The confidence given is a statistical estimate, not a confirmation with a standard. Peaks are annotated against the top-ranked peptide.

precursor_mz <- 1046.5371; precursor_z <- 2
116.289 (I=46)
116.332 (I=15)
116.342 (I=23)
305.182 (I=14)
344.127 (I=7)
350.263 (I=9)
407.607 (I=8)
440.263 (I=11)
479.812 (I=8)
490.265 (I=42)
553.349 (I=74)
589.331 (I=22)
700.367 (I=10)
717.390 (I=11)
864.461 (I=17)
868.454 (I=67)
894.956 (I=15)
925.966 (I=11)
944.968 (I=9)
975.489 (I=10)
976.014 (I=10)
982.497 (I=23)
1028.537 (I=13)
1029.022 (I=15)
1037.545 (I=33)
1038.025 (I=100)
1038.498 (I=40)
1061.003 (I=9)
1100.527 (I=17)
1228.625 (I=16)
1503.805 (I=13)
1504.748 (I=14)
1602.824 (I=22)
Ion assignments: y3 at 305.18 | y5 at 490.27 | y6 at 589.33 | y7-NH3 at 700.37 | y7 at 717.39 | y8 at 864.46 | y15²⁺ at 868.45 | y16²⁺ at 925.97 | b17²⁺ at 944.97 | y17²⁺ at 975.49 | prec-H2O²⁺ at 1037.55 | prec-NH3²⁺ at 1038.03 | b10 at 1100.53 | b11 at 1228.63 | b14 at 1602.82
Possible sequences: {"AAVDSGWREQKFQVGQTGK": 0.99}
PTMs: none
Theoretical neutral mass: 2091.0498 Da
Precursor mass error: +4.7 ppm
Explained intensity: 53%
Bonds covered: 10 of 18
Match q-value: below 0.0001
From protein: Electron transfer flavoprotein subunit alpha (DEACI_0460, A0A8S0WVS4)
Position in protein: 243-261
Measured neutral mass: 2091.060 Da

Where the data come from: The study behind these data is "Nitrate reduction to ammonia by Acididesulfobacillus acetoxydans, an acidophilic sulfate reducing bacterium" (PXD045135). Sample organism: Acididesulfobacillus acetoxydans. Sample conditions: strain: DSM 29876; material: cells; medium: anoxic basal medium with glycerol and yeast extract; time: mid-exponential phase; treatment: sulfate as electron acceptor (20 mM sulfate). Enzyme: trypsin. The instrument in this experiment was Orbitrap Exploris 480; ions were fragmented by HCD.